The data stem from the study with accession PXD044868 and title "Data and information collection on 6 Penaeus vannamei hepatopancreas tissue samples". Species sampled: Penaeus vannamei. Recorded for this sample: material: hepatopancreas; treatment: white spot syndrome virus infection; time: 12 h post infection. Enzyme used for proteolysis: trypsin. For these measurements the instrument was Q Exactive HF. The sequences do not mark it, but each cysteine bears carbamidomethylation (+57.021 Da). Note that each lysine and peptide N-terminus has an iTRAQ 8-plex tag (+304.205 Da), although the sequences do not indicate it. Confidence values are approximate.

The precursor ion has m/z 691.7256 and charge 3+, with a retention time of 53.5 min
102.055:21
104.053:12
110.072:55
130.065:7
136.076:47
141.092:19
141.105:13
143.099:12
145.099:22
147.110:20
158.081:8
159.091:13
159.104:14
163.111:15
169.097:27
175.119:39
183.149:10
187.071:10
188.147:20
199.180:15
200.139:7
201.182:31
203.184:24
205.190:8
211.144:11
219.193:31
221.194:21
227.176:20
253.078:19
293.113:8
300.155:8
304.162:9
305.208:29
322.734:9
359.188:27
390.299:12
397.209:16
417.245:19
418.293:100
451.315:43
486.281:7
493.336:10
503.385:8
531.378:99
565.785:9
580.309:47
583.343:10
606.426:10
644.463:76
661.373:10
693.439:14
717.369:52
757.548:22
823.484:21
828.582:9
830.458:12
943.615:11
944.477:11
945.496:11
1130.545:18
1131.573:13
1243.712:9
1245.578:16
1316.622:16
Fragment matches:
102.055,E immonium
110.072,H immonium
136.076,Y immonium
175.119,y_1
187.071,int(AD)
199.180,int(LL-CO)
227.176,int(LL)
300.155,int(LAD)
304.162,y_2
359.188,y_5 2+
390.299,a_1
417.245,y_3
418.293,b_1
503.385,a_2
531.378,b_2
565.785,y_9 2+
580.309,y_4
644.463,b_3
717.369,y_5
757.548,b_4
828.582,b_5
830.458,y_6
943.615,b_6
944.477,y_7
1130.545,y_9
1243.712,b_9
1245.578,y_10
1316.622,y_11
Proposed peptide: LLLLADGENIHYIER 0.99
Monoisotopic mass: 2072.1573 Da | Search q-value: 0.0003 | Source protein: Putative serine/threonine-protein kinase PLK1-like (C7M84_005171, A0A423TIR4) | Residues: 230-244 | Precursor neutral mass: 2072.155 Da